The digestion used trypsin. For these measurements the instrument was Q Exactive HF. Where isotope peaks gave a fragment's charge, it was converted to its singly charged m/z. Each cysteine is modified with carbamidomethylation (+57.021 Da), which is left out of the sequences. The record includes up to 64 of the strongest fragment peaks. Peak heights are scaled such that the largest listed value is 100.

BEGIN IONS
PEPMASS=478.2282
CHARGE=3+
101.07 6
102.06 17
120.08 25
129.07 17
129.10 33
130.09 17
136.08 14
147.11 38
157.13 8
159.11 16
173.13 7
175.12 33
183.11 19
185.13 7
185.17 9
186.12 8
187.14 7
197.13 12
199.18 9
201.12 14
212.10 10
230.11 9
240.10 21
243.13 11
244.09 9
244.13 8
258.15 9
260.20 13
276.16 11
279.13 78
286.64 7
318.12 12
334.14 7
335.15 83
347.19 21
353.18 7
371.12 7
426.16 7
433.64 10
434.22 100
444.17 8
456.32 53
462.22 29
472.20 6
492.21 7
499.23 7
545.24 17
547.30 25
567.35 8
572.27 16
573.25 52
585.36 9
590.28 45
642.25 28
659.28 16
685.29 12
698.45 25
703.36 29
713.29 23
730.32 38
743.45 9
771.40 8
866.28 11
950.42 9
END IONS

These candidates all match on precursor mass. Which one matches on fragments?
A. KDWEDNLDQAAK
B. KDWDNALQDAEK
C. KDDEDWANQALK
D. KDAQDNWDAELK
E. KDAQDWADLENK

B, that is, KDWDNALQDAEK. Matches (b and y ions) = 2 for A, 9 for B, 3 for C, 3 for D and 2 for E.

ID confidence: secure, 99%
Peak annotations: y1 at 147.11, y2 at 276.16, y3 at 347.19, y4 at 462.22, y5 at 590.28, y6 at 703.36, b4 at 545.24, b5 at 659.28, b6 at 730.32, y1-H2O at 129.10, y1-NH3 at 130.09, y2-H2O at 258.15, y5-H2O at 572.27, y5-NH3 at 573.25, y5-H2O++ at 286.64, b5-NH3 at 642.25, b6-NH3 at 713.29, int(QDAE) at 444.17, Imm-Q at 101.07, Imm-E at 102.06